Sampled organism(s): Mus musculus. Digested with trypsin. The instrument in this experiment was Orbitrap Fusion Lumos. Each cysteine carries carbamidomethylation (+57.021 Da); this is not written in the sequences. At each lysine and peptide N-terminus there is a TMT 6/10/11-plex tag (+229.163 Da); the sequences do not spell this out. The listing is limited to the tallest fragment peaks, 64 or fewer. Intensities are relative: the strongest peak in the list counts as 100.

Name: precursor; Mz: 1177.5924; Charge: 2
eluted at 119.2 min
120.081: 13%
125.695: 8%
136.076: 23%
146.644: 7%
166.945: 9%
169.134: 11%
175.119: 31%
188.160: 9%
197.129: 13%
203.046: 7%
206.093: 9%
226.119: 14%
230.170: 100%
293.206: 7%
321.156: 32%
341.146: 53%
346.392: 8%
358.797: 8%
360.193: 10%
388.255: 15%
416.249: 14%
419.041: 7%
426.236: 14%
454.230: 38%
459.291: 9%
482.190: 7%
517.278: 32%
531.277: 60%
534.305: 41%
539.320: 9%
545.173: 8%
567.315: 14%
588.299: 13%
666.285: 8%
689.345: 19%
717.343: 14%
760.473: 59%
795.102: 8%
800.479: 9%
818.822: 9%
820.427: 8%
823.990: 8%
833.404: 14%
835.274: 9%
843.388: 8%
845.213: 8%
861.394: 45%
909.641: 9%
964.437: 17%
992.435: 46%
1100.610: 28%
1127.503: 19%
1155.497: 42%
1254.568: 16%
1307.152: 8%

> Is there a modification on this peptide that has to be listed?
Yes, it has deamidation on N2.

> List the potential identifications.
WN[+0.9840]GEGSMYVPQDLLPVYR
ID confidence: 99%

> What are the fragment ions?
136.076 (imm. Y), 169.134 (int(VP-CO)), 175.119 (y1), 197.129 (int(VP)), 226.119 (int(PQ)), 230.170 (intact tag), 321.156 (y2-NH3), 341.146 (int(PQD)), 360.193 (int(YVP)), 388.255 (a1), 416.249 (b1), 454.230 (int(PQDL)), 517.278 (y4-NH3), 531.277 (b2), 534.305 (y4), 567.315 (int(PQDLL)), 588.299 (b3), 689.345 (a4), 717.343 (b4), 760.473 (y6), 833.404 (a6), 843.388 (b6-H2O), 861.394 (b6), 964.437 (a7), 992.435 (b7), 1100.610 (y9), 1127.503 (a8), 1155.497 (b8), 1254.568 (b9)